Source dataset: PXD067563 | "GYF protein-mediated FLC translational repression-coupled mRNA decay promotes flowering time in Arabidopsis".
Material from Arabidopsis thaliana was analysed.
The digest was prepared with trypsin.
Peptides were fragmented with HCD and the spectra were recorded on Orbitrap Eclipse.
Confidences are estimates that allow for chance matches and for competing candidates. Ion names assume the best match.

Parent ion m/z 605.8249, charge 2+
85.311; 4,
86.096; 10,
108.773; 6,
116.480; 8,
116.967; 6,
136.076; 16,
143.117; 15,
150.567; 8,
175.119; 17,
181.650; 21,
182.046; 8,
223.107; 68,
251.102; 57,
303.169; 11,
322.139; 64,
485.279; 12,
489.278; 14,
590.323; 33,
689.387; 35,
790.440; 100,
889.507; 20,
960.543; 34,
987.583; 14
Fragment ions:
  175.119 y(1) +R
  489.278 y(4) +VNT
  590.323 y(5) +T
  689.387 y(6) +V
  790.440 y(7) +T
  889.507 y(8) +V
  960.543 y(9) +A
  251.102 b(2) +SY
  322.139 b(3) +A
  223.107 a(2)
  136.076 immonium Y
Rank 1: SYAVTVTVNTR
ID confidence: 99%
Error: -0.1 ppm
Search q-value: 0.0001
Measured neutral mass: 1209.635 Da